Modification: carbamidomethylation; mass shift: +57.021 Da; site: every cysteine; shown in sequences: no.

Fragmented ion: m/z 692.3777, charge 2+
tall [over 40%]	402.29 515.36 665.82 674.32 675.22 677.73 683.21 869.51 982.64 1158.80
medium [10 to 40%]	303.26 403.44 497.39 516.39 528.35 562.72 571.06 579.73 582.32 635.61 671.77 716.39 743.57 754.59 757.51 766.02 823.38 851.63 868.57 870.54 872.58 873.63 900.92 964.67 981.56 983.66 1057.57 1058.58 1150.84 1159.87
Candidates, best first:
#1 PQTGKEIDIPASK: 99%
Modifications: none; Theoretical neutral mass: 1382.7405 Da; Precursor mass error: +0.2 ppm; Bond coverage: 8 of 12; Taxon: Staphylococcus aureus; Observed mass: 1382.741 Da; Cleavage: one end was not made by the enzyme
Annotated peaks:
y(5): 515.36
b(9): 982.64
b(8): 869.51
precursor-H2O²⁺: 683.21
y(4): 402.29
y(11): 1158.80
y(11)-H2O²⁺: 571.06
y(5) isotope: 516.39
y(8): 872.58
b(11): 1150.84
y(4) isotope: 403.44
y(5)-H2O: 497.39
b(8) isotope: 870.54
y(11) isotope: 1159.87
b(9)-H2O: 964.67
y(10): 1057.57
y(7): 743.57
b(7): 754.59

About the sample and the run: Origin (species): Staphylococcus aureus subsp. aureus str. Newman. Recorded for this sample: strain: Newman; material: cells; medium: chemically defined medium without methionine; treatment: methionine addition after methionine deprivation; dose: 10 mM methionine. The protease here was trypsin. Fragment masses are of low resolution, good to about 0.5 m/z.